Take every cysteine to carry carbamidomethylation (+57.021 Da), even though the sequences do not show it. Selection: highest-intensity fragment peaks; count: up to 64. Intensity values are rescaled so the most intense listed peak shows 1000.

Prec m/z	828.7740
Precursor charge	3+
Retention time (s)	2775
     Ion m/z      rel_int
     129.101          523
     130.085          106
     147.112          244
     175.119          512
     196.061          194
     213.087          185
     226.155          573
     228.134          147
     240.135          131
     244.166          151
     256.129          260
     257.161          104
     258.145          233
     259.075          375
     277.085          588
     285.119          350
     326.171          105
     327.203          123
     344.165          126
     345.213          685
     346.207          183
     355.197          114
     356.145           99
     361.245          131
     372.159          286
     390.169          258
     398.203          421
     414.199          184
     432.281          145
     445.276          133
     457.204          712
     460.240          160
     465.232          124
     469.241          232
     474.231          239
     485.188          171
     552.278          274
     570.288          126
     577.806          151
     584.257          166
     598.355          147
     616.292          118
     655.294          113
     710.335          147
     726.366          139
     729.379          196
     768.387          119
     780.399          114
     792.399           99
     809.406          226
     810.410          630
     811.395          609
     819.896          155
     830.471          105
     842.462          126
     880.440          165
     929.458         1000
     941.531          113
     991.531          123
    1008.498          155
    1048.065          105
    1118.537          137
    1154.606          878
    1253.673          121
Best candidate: EM[Oxidation]ILTEKEQIVPKPEEEVAQK (near certain)
PTMs: oxidation on M2 | Theoretical neutral mass: 2483.2829 Da | Explained intensity: 43% | Protein match: Large ribosomal subunit protein uL22 (RPL17, P18621) | Residues: 147-167 | Species: Homo sapiens | Neutral mass: 2483.300 Da | Order taken from the database: E1-M2, T5-Q9, P12-K13, P14-E17, A19-Q20
Annotation:
- 129.101: y1-H2O
- 130.085: y1-NH3
- 147.112: y1
- 213.087: b2-CH4SO
- 257.161: y2-H2O
- 258.145: y2-NH3
- 259.075: b2-H2O
- 277.085: b2
- 326.171: b3-CH4SO
- 346.207: y3
- 355.197: internal KPE
- 356.145: internal PEE
- 372.159: b3-H2O
- 390.169: b3
- 445.276: y4
- 465.232: y8++
- 485.188: internal PEEE
- 577.806: y10++
- 584.257: internal PEEEV
- 655.294: internal PEEEVA
- 710.335: internal PKPEEE
- 929.458: y8
- 991.531: y17++
- 1048.065: y18++
- 1118.537: b9
- 1154.606: y10
- 1253.673: y11

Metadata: The material is from Homo sapiens. Sample conditions: clinical group: histologically normal; time: fetal; material: liver; extract: basic reversed-phase peptide fractionation; method: basic reversed-phase fractionation, LTQ Orbitrap Elite; fraction: 32. Fragmentation was carried out by HCD.